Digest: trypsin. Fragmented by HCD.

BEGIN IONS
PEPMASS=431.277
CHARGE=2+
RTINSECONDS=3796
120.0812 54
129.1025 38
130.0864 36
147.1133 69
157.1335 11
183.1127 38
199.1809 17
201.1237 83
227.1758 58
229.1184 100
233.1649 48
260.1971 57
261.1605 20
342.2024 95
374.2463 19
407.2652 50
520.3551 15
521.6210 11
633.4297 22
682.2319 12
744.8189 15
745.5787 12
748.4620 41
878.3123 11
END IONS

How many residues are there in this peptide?
7 residues.

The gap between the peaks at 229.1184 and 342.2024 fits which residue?
For a gap of 113.0840, the match is leucine or isoleucine (L/I), with residue mass 113.0841.

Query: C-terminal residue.
That is lysine (K).

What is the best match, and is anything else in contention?
LDLLFLK, 99%

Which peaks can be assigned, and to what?
y_1 +K (147.1133); y_2 +L (260.1971); y_3 +F (407.2652); y_4 +L (520.3551); y_5 +L (633.4297); y_6 +D (748.4620); b_2 +LD (229.1184); b_3 +L (342.2024); y_1-H2O (129.1025); y_1-NH3 (130.0864); a_2 (201.1237); internal LL-CO (199.1809); internal LL (227.1758); internal LF-CO (233.1649); internal LF (261.1605); internal LLF (374.2463); imm F (120.0812)

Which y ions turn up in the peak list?
y1, y2, y3, y4, y5 and y6.

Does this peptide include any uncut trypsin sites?
The peptide contains none.

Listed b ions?
b2 and b3.

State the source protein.
MLV-related proviral Env polyprotein (P10404, Mus musculus), residues 515 to 521; the same sequence is also encoded elsewhere (other genes: 19).